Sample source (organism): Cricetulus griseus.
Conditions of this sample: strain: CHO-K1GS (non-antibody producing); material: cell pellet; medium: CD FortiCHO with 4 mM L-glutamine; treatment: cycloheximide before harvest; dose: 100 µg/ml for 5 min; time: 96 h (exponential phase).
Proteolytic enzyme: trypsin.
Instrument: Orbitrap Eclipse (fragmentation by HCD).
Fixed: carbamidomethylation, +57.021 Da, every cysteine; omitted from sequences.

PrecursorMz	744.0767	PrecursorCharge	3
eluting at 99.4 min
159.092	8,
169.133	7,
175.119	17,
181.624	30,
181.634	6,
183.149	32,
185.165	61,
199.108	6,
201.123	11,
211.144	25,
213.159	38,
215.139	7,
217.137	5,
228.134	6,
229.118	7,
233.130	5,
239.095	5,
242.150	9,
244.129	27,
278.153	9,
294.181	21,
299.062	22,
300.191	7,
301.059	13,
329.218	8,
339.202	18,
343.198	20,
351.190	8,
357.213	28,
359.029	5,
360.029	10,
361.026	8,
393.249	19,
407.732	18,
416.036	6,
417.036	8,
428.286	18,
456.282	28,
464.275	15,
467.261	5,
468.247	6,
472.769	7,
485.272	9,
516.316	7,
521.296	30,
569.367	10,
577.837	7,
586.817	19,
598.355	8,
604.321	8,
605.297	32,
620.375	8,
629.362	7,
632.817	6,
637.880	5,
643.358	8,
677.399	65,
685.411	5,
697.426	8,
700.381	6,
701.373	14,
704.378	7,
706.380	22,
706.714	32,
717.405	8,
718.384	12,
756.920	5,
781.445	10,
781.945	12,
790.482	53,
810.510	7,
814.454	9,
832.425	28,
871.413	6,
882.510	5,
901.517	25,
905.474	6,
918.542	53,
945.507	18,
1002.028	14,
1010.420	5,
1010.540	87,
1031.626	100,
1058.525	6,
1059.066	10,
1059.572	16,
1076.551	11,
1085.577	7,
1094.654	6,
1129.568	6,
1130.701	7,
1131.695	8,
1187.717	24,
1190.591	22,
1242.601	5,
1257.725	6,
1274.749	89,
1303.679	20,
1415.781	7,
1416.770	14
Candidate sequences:
  LPPIQQHILNMLNLPTEMK 99%
Formula: C100H168N26O27S2 | Theoretical neutral mass: 2229.2014 Da | Explained intensity: 35% | Bonds covered: 13 of 18 | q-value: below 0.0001 | Measured neutral mass: 2229.208 Da
Peak labels: 278.153 y2, 605.297 y5, 718.384 y6, 832.425 y7, 945.507 y8, 1076.551 y9, 1190.591 y10, 1303.679 y11, 1416.770 y12, 905.474 y15^2, 1010.540 y17^2, 1059.066 y18^2, 706.380 y18^3, 211.144 b2, 677.399 b6, 814.454 b7, 407.732 b7^2, 464.275 b8^2, 577.837 b10^2, 643.358 b11^2, 756.920 b13^2, 1002.028 y17-NH3^2, 183.149 a2, 339.202 int. PIQ, 467.261 int. PIQQ, 604.321 int. PIQQH, 701.373 int. PPIQQH, 717.405 int. PIQQHI, 706.714 y18^3+i, 1059.572 y18^2+i
Probable co-eluting peptide: VISGVLQLGNIVFK [z=2] - 213.159 b2, 294.181 y2, 300.191 b3, 357.213 b4, 393.249 y3, 456.282 b5, 569.367 b6, 620.375 y5, 697.426 b7, 790.482 y7, 810.510 b8, 918.542 y8, 1031.626 y9, 1094.654 b11, 1130.701 y10, 1187.717 y11, 1274.749 y12